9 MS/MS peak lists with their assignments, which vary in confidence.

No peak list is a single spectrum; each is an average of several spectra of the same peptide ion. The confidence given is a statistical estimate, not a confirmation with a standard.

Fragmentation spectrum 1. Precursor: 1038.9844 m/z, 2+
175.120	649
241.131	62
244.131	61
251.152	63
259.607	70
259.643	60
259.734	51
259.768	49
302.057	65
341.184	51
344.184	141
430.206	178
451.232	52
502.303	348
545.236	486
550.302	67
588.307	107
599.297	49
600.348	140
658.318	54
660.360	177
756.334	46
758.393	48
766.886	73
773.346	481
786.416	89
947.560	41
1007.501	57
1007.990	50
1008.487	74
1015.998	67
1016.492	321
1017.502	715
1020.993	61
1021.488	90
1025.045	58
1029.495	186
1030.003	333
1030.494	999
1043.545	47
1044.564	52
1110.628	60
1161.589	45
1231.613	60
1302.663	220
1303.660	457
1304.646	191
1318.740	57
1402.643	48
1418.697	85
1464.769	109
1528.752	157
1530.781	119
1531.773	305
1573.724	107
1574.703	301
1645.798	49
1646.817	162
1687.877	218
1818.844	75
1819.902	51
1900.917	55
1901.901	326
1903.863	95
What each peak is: 175.120 is y_1; 241.131 is b_2-NH3; 430.206 is b_4; 502.303 is y_4; 545.236 is b_5; 658.318 is b_6; 756.334 is b_7-NH3; 766.886 is y_15(2+); 773.346 is b_7; 1030.003 is prec-H2O(2+); 1030.494 is prec-NH3(2+); 1304.646 is y_13; 1402.643 is y_14-NH3
Interpretation: TRGDDIDAACGQLAG(ox)DVIDR (strong)
Modified residues: oxidation on G15
Bond coverage: 6 of 19
Protein: Dual-specificity RNA methyltransferase RlmN (rlmN, P36979)
Location: 346-365

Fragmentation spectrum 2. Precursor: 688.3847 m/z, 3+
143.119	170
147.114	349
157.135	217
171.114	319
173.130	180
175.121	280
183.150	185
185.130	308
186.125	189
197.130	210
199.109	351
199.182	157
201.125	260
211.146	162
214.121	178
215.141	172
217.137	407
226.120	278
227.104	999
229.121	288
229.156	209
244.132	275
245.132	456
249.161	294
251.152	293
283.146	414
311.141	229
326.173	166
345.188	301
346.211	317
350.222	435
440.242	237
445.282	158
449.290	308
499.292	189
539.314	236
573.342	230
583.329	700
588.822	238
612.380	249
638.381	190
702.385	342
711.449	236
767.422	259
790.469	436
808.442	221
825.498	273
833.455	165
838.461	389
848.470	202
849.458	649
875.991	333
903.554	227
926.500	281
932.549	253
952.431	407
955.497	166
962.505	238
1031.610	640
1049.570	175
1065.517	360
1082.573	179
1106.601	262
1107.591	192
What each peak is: 175.121 is y_1; 186.125 is a_2; 214.121 is b_2; 440.242 is y_4; 539.314 is y_5; 638.381 is y_6; 767.422 is y_7; 838.461 is y_8; 875.991 is y_17(2+)
Interpretation: (carb)-IGVPFVDGGVIKAEVVAHGR (strong)
Modified residues: carbamylation on the N-terminus
Bond coverage: 8 of 19
Protein: Large ribosomal subunit protein bL21 (rplU, P0AG48)
Location: 49-68

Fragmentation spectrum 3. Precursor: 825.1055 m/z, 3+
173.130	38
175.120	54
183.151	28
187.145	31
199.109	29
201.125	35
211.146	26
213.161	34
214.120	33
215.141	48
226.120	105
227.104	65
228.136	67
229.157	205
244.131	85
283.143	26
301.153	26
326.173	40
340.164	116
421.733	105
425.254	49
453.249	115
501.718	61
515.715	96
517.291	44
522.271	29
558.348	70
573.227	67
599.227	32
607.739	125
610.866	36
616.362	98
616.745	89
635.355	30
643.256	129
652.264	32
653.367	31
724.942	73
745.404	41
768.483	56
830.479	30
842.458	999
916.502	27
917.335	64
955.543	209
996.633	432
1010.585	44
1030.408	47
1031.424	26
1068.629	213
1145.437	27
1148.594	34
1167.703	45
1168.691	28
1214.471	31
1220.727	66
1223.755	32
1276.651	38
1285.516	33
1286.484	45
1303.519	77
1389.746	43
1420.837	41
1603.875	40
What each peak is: 175.120 is y_1; 283.143 is int(VNS-H2O); 301.153 is int(VNS); 326.173 is int(PEV); 421.733 is y_7(2+); 517.291 is y_4; 610.866 is y_11-H2O(2+); 616.362 is y_5; 745.404 is y_6; 842.458 is y_7; 955.543 is y_8; 1068.629 is y_9; 1167.703 is y_10; 1168.691 is y_10+i; 1220.727 is y_11-H2O
Interpretation: VRVNSFCNIDSAVLLPEVWVGR (strong)
Modified residues: none
Bond coverage: 8 of 21
Protein: Glucose-1-phosphate adenylyltransferase (glgC, P0A6V1)
Location: 354-375

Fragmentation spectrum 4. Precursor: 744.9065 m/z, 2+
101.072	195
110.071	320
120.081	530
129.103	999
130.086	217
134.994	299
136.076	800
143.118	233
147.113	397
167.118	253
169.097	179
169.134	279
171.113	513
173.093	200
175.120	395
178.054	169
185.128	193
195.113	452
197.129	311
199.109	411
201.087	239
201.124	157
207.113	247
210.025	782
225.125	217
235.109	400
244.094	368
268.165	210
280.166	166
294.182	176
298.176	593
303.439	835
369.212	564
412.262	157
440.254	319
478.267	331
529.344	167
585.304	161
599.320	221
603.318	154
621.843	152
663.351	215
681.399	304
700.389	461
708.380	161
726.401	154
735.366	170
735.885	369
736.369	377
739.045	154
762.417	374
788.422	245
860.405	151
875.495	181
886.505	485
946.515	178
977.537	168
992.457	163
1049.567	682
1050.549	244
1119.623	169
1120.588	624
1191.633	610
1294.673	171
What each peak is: 129.103 is y_1-H2O; 130.086 is y_1-NH3; 136.076 is imm. Y; 147.113 is y_1; 171.113 is a_2; 199.109 is b_2; 268.165 is int(PVA); 280.166 is b_3-H2O; 298.176 is b_3; 369.212 is b_4; 412.262 is a_5; 440.254 is b_5; 585.304 is b_6-H2O; 603.318 is b_6; 700.389 is y_6; 735.885 is prec-H2O(2+); 886.505 is y_8; 1049.567 is y_9; 1120.588 is y_10; 1191.633 is y_11
Interpretation: TPVAAYVSPVVS(gg)GK (very strong)
Modified residues: a diglycine remnant of ubiquitin on S12
Bond coverage: 7 of 13

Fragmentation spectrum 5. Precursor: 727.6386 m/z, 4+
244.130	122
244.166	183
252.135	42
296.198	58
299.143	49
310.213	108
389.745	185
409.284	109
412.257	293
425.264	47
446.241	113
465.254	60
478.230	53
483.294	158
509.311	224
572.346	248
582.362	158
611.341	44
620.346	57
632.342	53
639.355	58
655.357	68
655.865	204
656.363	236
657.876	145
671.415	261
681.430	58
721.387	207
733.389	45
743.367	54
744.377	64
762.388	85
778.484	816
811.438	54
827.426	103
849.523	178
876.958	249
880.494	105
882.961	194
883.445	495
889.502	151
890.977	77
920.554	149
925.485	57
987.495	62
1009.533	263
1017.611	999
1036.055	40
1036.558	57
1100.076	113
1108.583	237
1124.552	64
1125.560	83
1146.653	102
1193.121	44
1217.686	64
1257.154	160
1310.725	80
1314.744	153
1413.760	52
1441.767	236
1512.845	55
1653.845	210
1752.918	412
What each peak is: 244.166 is y_2; 296.198 is int(PVV); 389.745 is y_8(2+); 412.257 is y_4; 425.264 is y_9(2+); 483.294 is y_5; 509.311 is y_11(2+); 582.362 is y_6; 657.876 is y_14(2+); 681.430 is y_7; 778.484 is y_8; 849.523 is y_9; 880.494 is y_19-H2O(2+); 889.502 is y_19(2+); 920.554 is y_10; 1017.611 is y_11; 1036.558 is y_22-NH3(2+); 1146.653 is y_12; 1217.686 is y_13; 1314.744 is y_14; 1512.845 is y_16
Interpretation: PALATFAM(ox)PDVPPAPTPAEPAAPVVAPAPK (strong)
Modified residues: oxidation on M8
Bond coverage: 14 of 29
Protein: Ribonuclease E (rne, P21513)
Location: 527-556

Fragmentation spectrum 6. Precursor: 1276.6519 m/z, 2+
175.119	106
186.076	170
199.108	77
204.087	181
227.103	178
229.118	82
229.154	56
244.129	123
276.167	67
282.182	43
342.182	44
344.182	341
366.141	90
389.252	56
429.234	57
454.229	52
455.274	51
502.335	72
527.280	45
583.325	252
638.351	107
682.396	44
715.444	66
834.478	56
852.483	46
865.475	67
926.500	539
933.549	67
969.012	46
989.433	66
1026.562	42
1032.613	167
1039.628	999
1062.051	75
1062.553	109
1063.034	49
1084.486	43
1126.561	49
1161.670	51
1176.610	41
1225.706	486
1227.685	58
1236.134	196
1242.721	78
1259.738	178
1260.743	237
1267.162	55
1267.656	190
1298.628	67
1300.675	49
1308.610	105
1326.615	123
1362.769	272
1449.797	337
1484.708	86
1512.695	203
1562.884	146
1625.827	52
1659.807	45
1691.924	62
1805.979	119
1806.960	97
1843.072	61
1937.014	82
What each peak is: 175.119 is y_1; 276.167 is y_2; 282.182 is b_3-H2O; 342.182 is int(NLN); 389.252 is y_3; 429.234 is b_4; 502.335 is y_4; 715.444 is y_6; 1039.628 is y_9; 1225.706 is y_10; 1267.656 is prec-H2O(2+); 1362.769 is y_11; 1449.797 is y_12; 1562.884 is y_13; 1691.924 is y_14; 1806.960 is y_15
Interpretation: LSVEWMN(deam)ELSHWPNLNVLLTR (very strong)
Modified residues: deamidation on N7
Bond coverage: 13 of 20
Protein: Uncharacterized protein YbjX (ybjX, P75829)
Location: 68-88

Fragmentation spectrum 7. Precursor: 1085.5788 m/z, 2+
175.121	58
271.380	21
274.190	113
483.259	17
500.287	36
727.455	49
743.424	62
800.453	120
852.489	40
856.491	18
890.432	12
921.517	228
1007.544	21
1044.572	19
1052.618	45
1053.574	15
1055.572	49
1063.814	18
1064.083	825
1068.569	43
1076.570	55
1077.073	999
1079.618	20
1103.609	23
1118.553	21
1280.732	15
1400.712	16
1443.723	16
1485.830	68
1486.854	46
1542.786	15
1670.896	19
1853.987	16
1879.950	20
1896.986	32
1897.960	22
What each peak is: 175.121 is y_1; 274.190 is y_2; 483.259 is y_4-NH3; 500.287 is y_4; 727.455 is y_6; 856.491 is y_7; 890.432 is b_7; 1052.618 is y_9; 1076.570 is prec-H2O(2+); 1077.073 is prec-NH3(2+); 1118.553 is b_9; 1280.732 is y_11; 1443.723 is b_12; 1542.786 is b_13; 1670.896 is b_14; 1879.950 is b_16-NH3; 1896.986 is b_16; 1897.960 is b_16+i
Interpretation: LGDIEYR(carb)EVPVEVKPEVR (strong)
Modified residues: carbamylation on R7
Bond coverage: 8 of 17
Protein: Autonomous glycyl radical cofactor (grcA, P68066)
Location: 49-66

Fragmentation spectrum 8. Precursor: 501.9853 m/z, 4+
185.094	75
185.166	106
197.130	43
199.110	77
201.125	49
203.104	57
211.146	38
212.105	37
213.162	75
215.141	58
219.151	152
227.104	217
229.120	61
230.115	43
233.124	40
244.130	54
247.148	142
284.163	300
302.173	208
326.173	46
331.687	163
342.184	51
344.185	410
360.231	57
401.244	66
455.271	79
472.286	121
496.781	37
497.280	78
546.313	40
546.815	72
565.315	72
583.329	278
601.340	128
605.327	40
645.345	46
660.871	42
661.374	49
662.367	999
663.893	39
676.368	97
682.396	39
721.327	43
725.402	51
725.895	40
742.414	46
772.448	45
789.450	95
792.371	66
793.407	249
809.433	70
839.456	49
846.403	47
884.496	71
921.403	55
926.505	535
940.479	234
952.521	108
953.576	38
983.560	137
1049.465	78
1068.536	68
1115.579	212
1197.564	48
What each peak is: 219.151 is a_2; 247.148 is b_2; 331.687 is y_5(2+); 360.231 is b_3; 565.315 is y_4; 645.345 is y_5-NH3; 662.367 is y_5; 793.407 is y_6; 940.479 is y_7; 1068.536 is y_8
Interpretation: VFIM(ox)DDAEQFMPNYLR (weak) or VFIMDDAEQFM(ox)PNYLR (weak)
These differ only in where the modification sits.
Protein: Chaperone protein HtpG (htpG, P0A6Z3)
Location: 304-319

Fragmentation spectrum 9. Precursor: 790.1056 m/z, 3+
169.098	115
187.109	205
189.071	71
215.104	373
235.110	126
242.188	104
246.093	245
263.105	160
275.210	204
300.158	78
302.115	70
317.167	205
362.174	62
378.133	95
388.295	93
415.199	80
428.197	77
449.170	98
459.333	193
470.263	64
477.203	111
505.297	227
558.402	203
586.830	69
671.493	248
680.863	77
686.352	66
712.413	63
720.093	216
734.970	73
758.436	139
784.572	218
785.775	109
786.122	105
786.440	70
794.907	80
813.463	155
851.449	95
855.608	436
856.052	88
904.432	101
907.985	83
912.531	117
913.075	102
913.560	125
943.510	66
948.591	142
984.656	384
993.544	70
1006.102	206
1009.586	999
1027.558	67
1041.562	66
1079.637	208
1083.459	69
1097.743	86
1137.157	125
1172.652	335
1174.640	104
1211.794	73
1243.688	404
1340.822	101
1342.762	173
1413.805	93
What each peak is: 505.297 is y_9(2+); 586.830 is y_10(2+); 712.413 is y_6; 813.463 is y_7; 912.531 is y_8; 1009.586 is y_9; 1172.652 is y_10; 1243.688 is y_11; 1342.762 is y_12; 1413.805 is y_13
Interpretation: LGGVSLWELAVAYPVTSHLTVR (strong)
Modified residues: none
Bond coverage: 8 of 21

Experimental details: Sampled organism(s): Escherichia coli. Fragmentation method: HCD.